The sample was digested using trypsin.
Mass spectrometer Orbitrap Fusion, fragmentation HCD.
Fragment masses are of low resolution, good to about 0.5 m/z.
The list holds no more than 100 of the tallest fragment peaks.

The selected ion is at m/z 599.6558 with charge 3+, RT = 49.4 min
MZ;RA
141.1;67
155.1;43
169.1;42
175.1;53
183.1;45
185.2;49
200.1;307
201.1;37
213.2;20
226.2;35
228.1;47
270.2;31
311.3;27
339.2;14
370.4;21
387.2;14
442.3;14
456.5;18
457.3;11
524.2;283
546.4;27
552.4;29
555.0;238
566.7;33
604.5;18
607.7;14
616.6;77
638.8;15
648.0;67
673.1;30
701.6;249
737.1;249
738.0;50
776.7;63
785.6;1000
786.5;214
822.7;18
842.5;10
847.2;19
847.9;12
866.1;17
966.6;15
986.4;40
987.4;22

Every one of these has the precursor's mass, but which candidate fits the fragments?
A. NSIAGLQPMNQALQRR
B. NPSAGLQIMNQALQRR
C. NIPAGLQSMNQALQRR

C = NIPAGLQSMNQALQRR.

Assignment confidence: 99%
Peak annotations: 785.6 [y14^2+], 200.1 [a2], 524.2 [y14^3+], 701.6 [y12^2+], 737.1 [y13^2+], 616.6 [y10^2+], 175.1 [y1], 228.1 [b2], 673.1 [y11^2+], 552.4 [y9^2+]